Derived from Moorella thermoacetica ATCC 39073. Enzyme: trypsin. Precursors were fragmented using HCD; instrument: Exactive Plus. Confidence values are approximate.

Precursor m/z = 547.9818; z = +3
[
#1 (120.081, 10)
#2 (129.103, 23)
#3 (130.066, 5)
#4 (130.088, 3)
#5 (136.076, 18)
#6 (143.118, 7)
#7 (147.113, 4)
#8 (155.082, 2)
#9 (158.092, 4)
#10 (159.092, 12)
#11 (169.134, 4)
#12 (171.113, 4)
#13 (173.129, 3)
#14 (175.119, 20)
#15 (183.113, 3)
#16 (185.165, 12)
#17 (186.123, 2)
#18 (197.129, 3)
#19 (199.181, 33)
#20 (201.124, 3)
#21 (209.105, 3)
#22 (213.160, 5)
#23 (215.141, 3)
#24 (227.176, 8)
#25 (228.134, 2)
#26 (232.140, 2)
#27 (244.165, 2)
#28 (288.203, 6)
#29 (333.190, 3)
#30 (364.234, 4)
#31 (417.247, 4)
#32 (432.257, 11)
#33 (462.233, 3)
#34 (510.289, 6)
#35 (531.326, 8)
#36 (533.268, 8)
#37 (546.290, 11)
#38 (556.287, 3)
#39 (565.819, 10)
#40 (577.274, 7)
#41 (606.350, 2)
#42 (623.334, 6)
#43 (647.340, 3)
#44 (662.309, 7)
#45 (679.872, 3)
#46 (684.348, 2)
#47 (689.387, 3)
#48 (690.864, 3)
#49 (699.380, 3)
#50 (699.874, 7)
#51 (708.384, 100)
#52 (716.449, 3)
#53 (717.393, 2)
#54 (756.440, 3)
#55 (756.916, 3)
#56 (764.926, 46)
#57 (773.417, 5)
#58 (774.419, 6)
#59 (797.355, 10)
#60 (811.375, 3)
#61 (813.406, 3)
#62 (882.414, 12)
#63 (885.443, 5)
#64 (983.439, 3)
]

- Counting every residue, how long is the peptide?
  The peptide is 15 residues long.

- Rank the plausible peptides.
  ILGIDREEGKVSLGR - 0.99

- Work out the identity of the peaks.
  * 143.118 = internal-LG-28
* 158.092 = y1-17
* 171.113 = internal-LG
* 173.129 = internal-SL-28
* 175.119 = y1
* 183.113 = internal-SL-18
* 186.123 = internal-GK
* 199.181 = a2
* 201.124 = internal-SL
* 227.176 = b2
* 232.140 = y2
* 432.257 = y4
* 510.289 = y14^3
* 531.326 = y5
* 565.819 = y10^2
* 623.334 = y11^2
* 679.872 = y12^2
* 699.380 = y13-18^2
* 699.874 = y13-17^2
* 708.384 = y13^2
* 716.449 = y7
* 764.926 = y14^2